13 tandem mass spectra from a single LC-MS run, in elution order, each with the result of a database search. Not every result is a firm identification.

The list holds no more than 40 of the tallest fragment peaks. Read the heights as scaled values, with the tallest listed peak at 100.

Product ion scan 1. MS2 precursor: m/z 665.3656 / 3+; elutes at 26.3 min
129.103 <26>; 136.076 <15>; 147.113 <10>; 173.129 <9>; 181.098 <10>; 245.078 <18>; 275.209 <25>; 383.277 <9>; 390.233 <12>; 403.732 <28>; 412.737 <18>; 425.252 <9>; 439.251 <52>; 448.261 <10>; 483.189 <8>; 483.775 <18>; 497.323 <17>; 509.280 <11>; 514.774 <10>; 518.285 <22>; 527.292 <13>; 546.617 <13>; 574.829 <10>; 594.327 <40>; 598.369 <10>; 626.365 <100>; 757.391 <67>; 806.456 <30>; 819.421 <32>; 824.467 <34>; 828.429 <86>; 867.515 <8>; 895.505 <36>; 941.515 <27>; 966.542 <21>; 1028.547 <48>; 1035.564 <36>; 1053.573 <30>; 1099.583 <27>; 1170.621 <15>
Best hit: RIINEPTAASLAYGFDKK
Estimated confidence: 99%
Fragment ions:
147.113	y1
275.209	y2
390.233	y3
594.327	y5
757.391	y6
828.429	y7
941.515	y8
1028.547	y9
514.774	y9++
1099.583	y10
1170.621	y11
383.277	b3
497.323	b4
626.365	b5
824.467	b7
412.737	b7++
895.505	b8
448.261	b8++
966.542	b9
483.775	b9++
1053.573	b10
527.292	b10++
129.103	y1-H2O
806.456	b7-H2O
403.732	b7-H2O++
439.251	b8-H2O++
1035.564	b10-H2O
518.285	b10-H2O++
574.829	b11-H2O++
598.369	a5
483.189	internal YGFD
136.076	imm Y

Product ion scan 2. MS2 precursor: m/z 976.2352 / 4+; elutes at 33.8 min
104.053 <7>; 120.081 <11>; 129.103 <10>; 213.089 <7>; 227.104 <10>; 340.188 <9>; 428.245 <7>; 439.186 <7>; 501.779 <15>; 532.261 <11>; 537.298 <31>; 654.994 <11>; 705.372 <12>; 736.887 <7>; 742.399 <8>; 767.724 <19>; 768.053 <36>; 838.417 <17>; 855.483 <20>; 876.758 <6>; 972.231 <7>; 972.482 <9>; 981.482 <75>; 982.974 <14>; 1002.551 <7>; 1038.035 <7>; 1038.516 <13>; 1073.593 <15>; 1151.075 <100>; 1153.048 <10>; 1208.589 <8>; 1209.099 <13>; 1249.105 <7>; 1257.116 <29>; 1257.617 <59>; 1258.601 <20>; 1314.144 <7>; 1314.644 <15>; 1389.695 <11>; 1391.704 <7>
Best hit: SMAKNPIIFAMANPDPEIPYNDAKEARPDAIMGTGR
Estimated confidence: 90%
Fragment ions:
705.372	y7
736.887	y14++
981.482	y18++
1038.035	y19++
1151.075	y21++
767.724	y21+++
1208.589	y22++
1257.116	y23++
838.417	y23+++
1314.144	y24++
532.261	b5
742.399	b7
855.483	b8
428.245	b8++
1002.551	b9
501.779	b9++
1073.593	b10
537.298	b10++
1389.695	b13
972.482	y18-H2O++
213.089	internal PD
227.104	internal PE
340.188	internal PEI
439.186	internal PDPE
104.053	imm M
120.081	imm F
768.053	y21+++ isotope
1209.099	y22++ isotope
1257.617	y23++ isotope
1314.644	y24++ isotope

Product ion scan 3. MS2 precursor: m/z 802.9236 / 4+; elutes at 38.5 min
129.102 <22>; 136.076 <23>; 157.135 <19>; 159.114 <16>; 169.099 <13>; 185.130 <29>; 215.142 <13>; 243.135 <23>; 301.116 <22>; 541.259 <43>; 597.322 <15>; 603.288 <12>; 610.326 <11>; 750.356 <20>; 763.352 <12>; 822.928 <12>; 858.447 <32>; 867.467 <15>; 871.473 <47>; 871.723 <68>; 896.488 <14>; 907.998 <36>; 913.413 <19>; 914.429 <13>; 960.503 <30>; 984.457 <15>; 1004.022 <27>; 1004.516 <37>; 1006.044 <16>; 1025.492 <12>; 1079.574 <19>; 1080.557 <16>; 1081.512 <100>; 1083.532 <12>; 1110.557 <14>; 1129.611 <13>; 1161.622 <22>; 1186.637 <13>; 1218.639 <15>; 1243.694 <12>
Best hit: LKKDAEAYLGEPVTEAVITVPAYFNDAQR
Estimated confidence: 90%
Fragment ions:
603.288	y5
750.356	y6
913.413	y7
984.457	y8
1081.512	y9
541.259	y9++
1218.639	b11
822.928	b15++
858.447	b16++
907.998	b17++
1006.044	b19-H2O++
301.116	internal NDA
597.322	internal PVTEAV
136.076	imm Y

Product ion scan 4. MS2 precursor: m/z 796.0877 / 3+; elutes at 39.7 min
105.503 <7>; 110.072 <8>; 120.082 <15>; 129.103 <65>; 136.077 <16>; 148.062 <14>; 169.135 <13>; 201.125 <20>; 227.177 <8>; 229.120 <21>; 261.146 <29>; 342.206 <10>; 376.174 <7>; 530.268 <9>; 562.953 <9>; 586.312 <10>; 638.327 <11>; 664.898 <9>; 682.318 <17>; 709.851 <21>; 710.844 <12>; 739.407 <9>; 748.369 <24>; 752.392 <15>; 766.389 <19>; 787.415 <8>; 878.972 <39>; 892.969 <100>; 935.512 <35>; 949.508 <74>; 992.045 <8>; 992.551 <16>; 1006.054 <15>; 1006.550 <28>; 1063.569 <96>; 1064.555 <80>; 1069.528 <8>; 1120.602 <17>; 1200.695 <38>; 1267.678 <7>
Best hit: REEFLSRPMGTNLGPVIIDLE
Estimated confidence: 90%
Fragment ions:
148.062	y1
261.146	y2
376.174	y3
709.851	b12++
766.389	b13++
892.969	b16++
949.508	b17++
1006.054	b18++
1063.569	b19++
201.125	internal LS
227.177	internal II
229.120	internal ID
342.206	internal IID
120.082	imm F
1006.550	b18++ isotope

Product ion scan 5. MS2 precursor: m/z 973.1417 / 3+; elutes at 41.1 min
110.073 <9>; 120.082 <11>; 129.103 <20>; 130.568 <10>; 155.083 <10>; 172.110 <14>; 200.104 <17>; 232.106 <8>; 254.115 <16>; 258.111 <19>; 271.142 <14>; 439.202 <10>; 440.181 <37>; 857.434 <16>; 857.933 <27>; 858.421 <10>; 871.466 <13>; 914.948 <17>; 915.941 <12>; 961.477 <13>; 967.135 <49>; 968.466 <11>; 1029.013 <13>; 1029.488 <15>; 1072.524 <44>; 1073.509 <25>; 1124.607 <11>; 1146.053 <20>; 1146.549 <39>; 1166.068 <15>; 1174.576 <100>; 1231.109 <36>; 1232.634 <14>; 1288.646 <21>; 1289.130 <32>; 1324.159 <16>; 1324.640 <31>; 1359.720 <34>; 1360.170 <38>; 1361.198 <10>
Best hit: QAAADLGFSLDDLAEEERDAGLGNGGLGR
Estimated confidence: 90%
Fragment ions:
871.466	y10
857.434	y17++
914.948	y18++
1029.013	y20++
1072.524	y21++
1146.053	y22++
1174.576	y23++
1231.109	y24++
1324.159	y26++
200.104	b2
271.142	b3
1124.607	y12-H2O
1166.068	y23-NH3++
254.115	b3-NH3
439.202	b5-H2O
440.181	b5-NH3
172.110	a2
967.135	prec-H2O+++
258.111	internal AAD
120.082	imm F
857.933	y17++ isotope
1146.549	y22++ isotope

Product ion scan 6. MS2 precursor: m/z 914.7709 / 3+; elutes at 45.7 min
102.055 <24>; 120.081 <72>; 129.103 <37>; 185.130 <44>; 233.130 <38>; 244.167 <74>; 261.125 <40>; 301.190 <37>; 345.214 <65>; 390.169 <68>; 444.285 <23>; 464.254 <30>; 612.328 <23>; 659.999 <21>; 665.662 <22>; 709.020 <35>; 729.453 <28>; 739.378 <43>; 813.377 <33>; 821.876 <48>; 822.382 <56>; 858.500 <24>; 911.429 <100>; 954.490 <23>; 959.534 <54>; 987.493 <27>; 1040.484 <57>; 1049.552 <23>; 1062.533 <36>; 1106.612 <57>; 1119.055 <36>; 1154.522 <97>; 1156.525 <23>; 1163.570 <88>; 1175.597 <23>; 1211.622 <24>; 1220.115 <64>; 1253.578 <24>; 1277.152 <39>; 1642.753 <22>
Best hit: ALVDAMESIGLPYEVNEGDGAFYGPK
Estimated confidence: 90%
Fragment ions:
244.167	y2
301.190	y3
464.254	y4
739.378	y7
911.429	y9
1040.484	y10
1154.522	y11
1253.578	y12
1642.753	y15
821.876	y15++
185.130	b2
987.493	b10
129.103	y1-H2O
813.377	y15-NH3++
1163.570	y22-H2O++
390.169	internal PYE
102.055	imm E
120.081	imm F
822.382	y15++ isotope
Apparently also in the isolation window: TTPEGSIKPFEGKPEPGDLESELLFTETALVTPK/4 at m/z 915.23, with y3 345.214, y4 444.285, y7 729.453, y8 858.500, y10 1106.612

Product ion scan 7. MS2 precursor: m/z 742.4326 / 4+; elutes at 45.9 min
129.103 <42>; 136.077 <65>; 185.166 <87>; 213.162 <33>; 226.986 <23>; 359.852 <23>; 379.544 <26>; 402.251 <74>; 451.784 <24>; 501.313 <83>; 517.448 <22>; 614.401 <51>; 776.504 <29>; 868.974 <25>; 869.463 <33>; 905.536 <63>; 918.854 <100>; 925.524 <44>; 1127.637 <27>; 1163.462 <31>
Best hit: LVPEGIVGRVPFKGPVTDSIYQLVGGLR
Estimated confidence: 60%
Fragment ions:
402.251	y4
501.313	y5
614.401	y6
905.536	y8
925.524	y17++
918.854	y26+++
213.162	b2
185.166	a2
136.077	imm Y

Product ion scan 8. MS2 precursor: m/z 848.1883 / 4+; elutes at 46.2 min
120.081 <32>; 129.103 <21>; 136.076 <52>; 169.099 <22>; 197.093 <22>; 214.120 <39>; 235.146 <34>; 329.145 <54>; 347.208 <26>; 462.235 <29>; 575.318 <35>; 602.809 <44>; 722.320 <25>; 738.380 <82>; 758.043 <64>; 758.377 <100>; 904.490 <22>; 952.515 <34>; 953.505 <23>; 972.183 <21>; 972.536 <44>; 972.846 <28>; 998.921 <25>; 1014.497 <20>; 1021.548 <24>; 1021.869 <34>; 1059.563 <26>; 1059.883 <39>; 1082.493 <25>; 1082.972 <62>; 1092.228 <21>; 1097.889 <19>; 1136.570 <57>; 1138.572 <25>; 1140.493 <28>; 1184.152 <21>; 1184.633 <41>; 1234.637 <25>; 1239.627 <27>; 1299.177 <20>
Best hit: VNDFGFIETPYKVVKDGQLTGETIYLDATR
Estimated confidence: 90%
Fragment ions:
347.208	y3
462.235	y4
575.318	y5
738.380	y6
952.515	y8
1138.572	y10
1239.627	y11
1184.152	y21++
1234.637	y22++
1299.177	y23++
972.183	y26+++
1059.563	y28+++
214.120	b2
329.145	b3
197.093	b2-NH3
120.081	imm F
136.076	imm Y

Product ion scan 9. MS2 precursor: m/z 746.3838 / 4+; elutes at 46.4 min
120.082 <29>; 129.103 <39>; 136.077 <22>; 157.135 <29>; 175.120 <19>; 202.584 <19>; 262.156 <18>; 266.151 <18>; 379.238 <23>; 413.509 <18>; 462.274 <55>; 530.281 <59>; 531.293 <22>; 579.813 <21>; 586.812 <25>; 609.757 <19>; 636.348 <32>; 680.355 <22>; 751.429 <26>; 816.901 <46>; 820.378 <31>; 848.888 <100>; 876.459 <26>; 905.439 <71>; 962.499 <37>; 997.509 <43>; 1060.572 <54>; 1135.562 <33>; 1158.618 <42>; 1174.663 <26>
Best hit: YKDLQDIIAILGM[+15.9949]DELSDDDKLTVSR
Estimated confidence: 90%
Fragment ions:
175.120	y1
262.156	y2
462.274	y4
1135.562	y10
820.378	y14++
848.888	y15++
905.439	y16++
997.509	y18++
876.459	b7
1060.572	b9
680.355	y12-H2O++
816.901	y15-CH4SO++
136.077	imm Y

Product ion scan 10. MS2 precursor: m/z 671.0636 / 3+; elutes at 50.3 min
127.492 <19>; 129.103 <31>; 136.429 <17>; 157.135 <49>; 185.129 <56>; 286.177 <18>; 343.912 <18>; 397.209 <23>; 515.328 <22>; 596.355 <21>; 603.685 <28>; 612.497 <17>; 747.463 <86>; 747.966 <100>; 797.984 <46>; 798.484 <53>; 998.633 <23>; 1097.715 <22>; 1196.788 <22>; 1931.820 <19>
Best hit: ALTMTPAEVVEIIKVAGLR
Estimated confidence: 90%
Fragment ions:
515.328	y5
998.633	y9
1097.715	y10
1196.788	y11
747.463	y14++
797.984	y15++
185.129	b2
286.177	b3
157.135	a2
397.209	internal PAEV
747.966	y14++ isotope
798.484	y15++ isotope

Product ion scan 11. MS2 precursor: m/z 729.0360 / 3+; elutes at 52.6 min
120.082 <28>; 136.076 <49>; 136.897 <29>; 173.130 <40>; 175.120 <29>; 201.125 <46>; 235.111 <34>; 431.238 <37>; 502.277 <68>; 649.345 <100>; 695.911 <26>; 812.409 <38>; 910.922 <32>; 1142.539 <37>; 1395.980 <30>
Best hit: SLSLSEIEAITNDYFAAAGGR
Estimated confidence: 90%
Fragment ions:
175.120	y1
431.238	y5
502.277	y6
649.345	y7
812.409	y8
1142.539	y11
201.125	b2
173.130	a2
120.082	imm F
136.076	imm Y

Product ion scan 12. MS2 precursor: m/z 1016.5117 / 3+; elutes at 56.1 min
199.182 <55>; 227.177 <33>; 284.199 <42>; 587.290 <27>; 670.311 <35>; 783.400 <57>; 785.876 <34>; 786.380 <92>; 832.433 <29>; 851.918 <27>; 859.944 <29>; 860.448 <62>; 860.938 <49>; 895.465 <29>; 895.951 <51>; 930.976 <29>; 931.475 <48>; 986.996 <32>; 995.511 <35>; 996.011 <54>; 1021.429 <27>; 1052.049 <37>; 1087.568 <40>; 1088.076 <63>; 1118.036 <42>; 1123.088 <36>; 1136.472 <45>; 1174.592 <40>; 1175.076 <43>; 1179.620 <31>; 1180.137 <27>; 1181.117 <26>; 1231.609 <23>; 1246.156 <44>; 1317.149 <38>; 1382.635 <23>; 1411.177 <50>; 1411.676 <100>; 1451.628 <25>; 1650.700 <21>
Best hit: ILGMGDILTLIEKAQTDVDADEAAEMER
Estimated confidence: 90%
Fragment ions:
1021.429	y9
1136.472	y10
1650.700	y15
1118.036	y20++
1174.592	y21++
1317.149	y24++
1411.177	y26++
227.177	b2
284.199	b3
587.290	b6
199.182	a2
1411.676	y26++ isotope

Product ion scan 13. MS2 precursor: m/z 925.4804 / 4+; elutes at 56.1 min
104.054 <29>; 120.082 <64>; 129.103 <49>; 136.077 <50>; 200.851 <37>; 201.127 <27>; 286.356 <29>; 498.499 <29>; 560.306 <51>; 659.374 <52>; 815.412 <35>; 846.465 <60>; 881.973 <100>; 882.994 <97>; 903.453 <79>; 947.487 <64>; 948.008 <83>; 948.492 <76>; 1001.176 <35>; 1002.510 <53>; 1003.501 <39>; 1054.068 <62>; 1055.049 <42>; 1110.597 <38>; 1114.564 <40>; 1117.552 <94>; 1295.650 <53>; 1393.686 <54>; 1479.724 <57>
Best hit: NKLDTKLPLVADYYGAMVNISFQDVDEVEGQVK
Estimated confidence: 90%
Fragment ions:
560.306	y5
659.374	y6
903.453	y8
1002.510	y9
1117.552	y10
1479.724	y13
846.465	b15++
881.973	b16++
947.487	b17++
1054.068	b19++
1110.597	b20++
129.103	y1-H2O
104.054	imm M
120.082	imm F
136.077	imm Y

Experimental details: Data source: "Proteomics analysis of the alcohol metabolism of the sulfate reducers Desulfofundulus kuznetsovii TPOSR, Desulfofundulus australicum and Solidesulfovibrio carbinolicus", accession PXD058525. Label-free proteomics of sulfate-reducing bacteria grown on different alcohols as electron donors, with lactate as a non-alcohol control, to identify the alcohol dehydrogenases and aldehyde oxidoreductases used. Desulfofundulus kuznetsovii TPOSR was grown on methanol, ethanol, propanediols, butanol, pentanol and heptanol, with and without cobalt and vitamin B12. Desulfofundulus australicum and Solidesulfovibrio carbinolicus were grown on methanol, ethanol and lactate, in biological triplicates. Sample conditions: material: cells; genotype: wild type; treatment: electron donor: methanol; dose: 20 mM; medium: sulfate basal medium with cobalt and vitamin B12; time: mid-exponential phase. Protein digestion was performed with trypsin. Instrument: Orbitrap Exploris 480, HCD.